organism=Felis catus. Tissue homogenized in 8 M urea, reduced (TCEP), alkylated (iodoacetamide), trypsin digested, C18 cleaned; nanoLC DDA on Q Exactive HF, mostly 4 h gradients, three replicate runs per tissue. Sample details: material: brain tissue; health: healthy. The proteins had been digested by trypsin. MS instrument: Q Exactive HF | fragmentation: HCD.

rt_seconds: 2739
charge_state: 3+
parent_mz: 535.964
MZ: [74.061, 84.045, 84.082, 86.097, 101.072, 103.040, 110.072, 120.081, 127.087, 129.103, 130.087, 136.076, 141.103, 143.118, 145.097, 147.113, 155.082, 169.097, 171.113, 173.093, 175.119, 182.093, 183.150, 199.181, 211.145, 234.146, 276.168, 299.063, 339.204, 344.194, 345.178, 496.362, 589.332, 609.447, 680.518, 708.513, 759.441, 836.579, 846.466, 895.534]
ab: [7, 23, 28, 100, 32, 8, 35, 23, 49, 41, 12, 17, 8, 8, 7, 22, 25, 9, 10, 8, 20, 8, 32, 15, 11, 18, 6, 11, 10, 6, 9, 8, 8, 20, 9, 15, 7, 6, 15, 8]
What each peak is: y(1)++ = 74.061, immonium Q-NH3 = 84.045, immonium K-NH3 = 84.082, immonium L/I = 86.097, immonium Q = 101.072, immonium H = 110.072, a(2) = 127.087, y(1)-H2O = 129.103, y(1)-NH3 = 130.087, immonium Y = 136.076, y(1) = 147.113, b(2) = 155.082, int. PLQ = 339.204
Proposed peptides:
#1 GPPAPLQVQVTYHAK (confidence 0.50)
#2 GLLM[+15.9949]SLQNQLKESK with an M+1 precursor (confidence 0.20)
The evidence is split between these peptides.
Neutral mass: 1604.870 Da